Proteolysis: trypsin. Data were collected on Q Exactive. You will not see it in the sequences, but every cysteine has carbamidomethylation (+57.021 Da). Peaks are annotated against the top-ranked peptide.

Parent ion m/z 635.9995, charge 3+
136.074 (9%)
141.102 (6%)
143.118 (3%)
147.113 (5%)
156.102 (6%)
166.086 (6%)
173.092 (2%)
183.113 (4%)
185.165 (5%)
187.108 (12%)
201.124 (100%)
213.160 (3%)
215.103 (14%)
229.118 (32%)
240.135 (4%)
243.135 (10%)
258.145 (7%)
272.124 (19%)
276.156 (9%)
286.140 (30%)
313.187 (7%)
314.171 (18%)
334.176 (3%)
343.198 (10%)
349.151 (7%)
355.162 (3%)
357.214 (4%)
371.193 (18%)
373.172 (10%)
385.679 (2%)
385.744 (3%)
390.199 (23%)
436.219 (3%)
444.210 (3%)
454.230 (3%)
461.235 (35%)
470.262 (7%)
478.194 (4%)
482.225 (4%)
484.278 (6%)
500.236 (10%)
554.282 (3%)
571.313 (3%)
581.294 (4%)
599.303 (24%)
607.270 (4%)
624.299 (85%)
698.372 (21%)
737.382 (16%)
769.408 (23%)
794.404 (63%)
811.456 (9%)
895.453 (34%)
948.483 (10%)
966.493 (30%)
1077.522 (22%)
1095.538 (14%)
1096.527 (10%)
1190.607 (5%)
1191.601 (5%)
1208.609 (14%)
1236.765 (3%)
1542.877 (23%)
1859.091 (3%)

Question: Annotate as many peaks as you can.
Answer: 201.124 a(2), 624.299 y(5), 794.404 y(7), 461.235 y(4), 895.453 y(8), 229.118 b(2), 966.493 y(9), 286.140 b(3), 599.303 b(6), 390.199 y(3), 1077.522 y(10)-H2O, 698.372 b(7), 272.124 GVD internal, 314.171 VDV internal, 371.193 GVDV internal, 737.382 y(6), 215.103 VD internal, 1095.538 y(10), 1208.609 y(11), 187.108 VD-CO internal, 343.198 ATGI internal, 373.172 y(3)-NH3, 948.483 y(9)-H2O, 243.135 IE internal, 500.236 b(5), 136.074 imm(Y), 811.456 b(8), 276.156 y(2), 258.145 a(3), 349.151 YAN internal, 147.113 y(1), 1191.601 y(11)-H2O 13C, 1190.607 y(11)-H2O, 185.165 VI-CO internal, 482.225 b(5)-H2O, 607.270 y(5)-NH3, 581.294 b(6)-H2O, 478.194 YANE internal, 571.313 a(6), 334.176 GIY internal, 444.210 y(4)-NH3, 213.160 VI internal, 173.092 AT internal

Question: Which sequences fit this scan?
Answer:
1) DLGVDVVIEATGIYANEK 99%

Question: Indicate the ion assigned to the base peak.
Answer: m/z 201.124 is identified as a(2), representing the first 2 residues (DL), charge 1+, minus CO.

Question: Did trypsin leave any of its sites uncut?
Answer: No missed cleavages.

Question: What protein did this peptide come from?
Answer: Glyceraldehyde-3-phosphate dehydrogenase (gapA, A0A0B7GZA6, Treponema phagedenis), residues 94 to 111; the same sequence is also encoded elsewhere (other genes: 1).